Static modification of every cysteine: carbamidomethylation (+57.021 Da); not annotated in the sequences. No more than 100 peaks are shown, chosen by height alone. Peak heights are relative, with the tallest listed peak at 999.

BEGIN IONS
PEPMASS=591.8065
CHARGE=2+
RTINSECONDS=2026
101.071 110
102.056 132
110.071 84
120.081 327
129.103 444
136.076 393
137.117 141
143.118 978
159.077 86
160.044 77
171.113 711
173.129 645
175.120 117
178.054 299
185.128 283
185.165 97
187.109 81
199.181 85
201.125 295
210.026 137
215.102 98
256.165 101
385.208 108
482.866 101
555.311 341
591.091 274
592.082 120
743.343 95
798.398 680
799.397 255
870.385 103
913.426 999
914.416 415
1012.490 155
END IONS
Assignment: GLVDGGEAVEAR[Label:13C(6)15N(4)]
Estimated confidence: 0.99
Also possible: none in contention
Elemental formula: C42[13C]6H81N11[15N]4O19; Theoretical neutral mass: 1181.5916 Da; Precursor error: +5.8 ppm; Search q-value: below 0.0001; Residues the ladder does not order: G1-L2, G5-E7, A8-V9
Fragment annotation: y1+ 185.128, y2+ 256.165, y5+ 555.311, y9+ 913.426, y10+ 1012.490, b2+ 171.113, b4+ 385.208, b9+ 798.398, a2+ 143.118, VD-CO internal 187.109, VD internal 215.102, imm E 102.056, b9+ isotope 799.397

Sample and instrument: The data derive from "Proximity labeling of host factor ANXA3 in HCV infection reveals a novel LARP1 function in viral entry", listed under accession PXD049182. Sample conditions: organism: Homo sapiens; hepatitis C virus; strain: Huh7.5; material: cell lysate streptavidin pull-down; extract: biotinylated proteins, streptavidin enrichment, in-gel trypsin digest. Digest: trypsin. Spectra were recorded on Q Exactive using HCD fragmentation.